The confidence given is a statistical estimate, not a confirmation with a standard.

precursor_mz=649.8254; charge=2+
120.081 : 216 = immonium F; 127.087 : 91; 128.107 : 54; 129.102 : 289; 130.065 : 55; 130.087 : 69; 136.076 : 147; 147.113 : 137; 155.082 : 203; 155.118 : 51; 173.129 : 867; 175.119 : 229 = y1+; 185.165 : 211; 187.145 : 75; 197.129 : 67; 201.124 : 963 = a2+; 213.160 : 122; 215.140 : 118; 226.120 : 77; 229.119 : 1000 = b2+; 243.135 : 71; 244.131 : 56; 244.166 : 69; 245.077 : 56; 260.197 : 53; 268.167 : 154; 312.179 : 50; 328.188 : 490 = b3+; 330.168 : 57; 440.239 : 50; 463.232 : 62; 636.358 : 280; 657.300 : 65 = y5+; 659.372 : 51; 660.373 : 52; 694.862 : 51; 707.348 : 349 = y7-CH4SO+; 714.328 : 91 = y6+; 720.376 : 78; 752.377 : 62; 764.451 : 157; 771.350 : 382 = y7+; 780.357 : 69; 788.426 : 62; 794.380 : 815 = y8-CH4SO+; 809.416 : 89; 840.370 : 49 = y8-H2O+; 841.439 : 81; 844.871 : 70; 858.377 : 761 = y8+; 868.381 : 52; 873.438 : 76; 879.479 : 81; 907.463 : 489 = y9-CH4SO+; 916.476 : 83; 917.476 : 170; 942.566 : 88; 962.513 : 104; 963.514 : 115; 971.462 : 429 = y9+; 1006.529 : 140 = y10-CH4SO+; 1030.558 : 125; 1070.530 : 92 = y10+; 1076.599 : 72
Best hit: N[+0.9840]IVLSGGSTM[+15.9949]FR
Estimated probability: 95%
Modifications: deamidation on N1 and oxidation on M10 | Calculated monoisotopic mass: 1297.6336 Da | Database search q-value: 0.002

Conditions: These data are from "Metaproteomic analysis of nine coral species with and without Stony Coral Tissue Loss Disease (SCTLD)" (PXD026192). The sample: organism: Pseudodiploria clivosa; material: coral nubbin (tissue with skeleton). The protease here was trypsin. Instrument used: Orbitrap Fusion Lumos.